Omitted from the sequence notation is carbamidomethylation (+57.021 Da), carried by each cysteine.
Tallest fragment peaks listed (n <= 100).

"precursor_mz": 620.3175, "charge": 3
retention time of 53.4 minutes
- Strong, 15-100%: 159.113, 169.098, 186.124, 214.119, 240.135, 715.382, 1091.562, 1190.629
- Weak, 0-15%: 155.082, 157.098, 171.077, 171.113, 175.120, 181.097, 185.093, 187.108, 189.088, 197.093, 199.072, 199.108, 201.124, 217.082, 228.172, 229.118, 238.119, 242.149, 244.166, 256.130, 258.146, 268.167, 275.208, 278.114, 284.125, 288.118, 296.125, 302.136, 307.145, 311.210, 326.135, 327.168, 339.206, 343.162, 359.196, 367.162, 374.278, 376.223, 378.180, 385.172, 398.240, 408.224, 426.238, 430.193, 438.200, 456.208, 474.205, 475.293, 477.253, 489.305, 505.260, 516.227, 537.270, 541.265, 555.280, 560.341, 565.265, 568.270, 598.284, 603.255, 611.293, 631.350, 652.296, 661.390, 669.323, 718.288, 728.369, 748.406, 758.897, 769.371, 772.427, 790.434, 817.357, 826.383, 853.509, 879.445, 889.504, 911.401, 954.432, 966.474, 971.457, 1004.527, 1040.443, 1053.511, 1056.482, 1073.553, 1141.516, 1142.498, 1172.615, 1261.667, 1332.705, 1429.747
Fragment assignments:
157.098 SP-28 internal
169.098 PA internal
171.113 AV internal
185.093 SP internal
186.124 a2
189.088 ES-28 internal
197.093 b2-17
199.072 ES-18 internal
201.124 VE-28 internal
214.119 b2
217.082 ES internal
228.172 VK internal
229.118 VE internal
238.119 SPA-18 internal
240.135 PAA internal
242.149 AAV internal
256.130 SPA internal
258.146 AVS internal
275.208 y2
284.125 VSD-18 internal
288.118 TAD internal
302.136 VSD internal
326.135 b3-17
327.168 SPAA internal
339.206 PAAV internal
343.162 b3
374.278 y3
385.172 ESPA internal
426.238 PAAVS internal
430.193 b4
489.305 y4
541.265 PAAVSD internal
560.341 y5
598.284 b6
652.296 b7-17
661.390 y6
669.323 b7
715.382 y14(2+)
758.897 y15(2+)
772.427 y7-18
790.434 y7
889.504 y8
1004.527 y9
1073.553 y10-18
1091.562 y10
1172.615 y11-18
1190.629 y11
1261.667 y12
1332.705 y13
1429.747 y14
Call: NVESPAAVSDVETADVKK
Certainty: very strong, 99%
Modifications: none
Elemental formula: C78H131N21O31
Calculated mass: 1857.9320 Da
Error: -0.7 ppm
Cleavages seen: 15 of 17
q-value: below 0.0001
Protein's organism: Bombyx mori
Order not fixed by the main ion series: N1-V2
Probably mixed in: SVSSMCIVQTK [z=2] - b2 187.108, y6 748.406, y7 879.445, y8 966.474, y9 1053.511

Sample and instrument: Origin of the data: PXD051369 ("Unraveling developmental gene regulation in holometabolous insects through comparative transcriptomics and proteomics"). Biological source: Bombyx mori. Conditions of this sample: material: whole animal; time: pupa, day 3 post-pupation; stage: pupa. Digestion was done with trypsin. The spectra come from Orbitrap Exploris 480, and fragmentation was by HCD.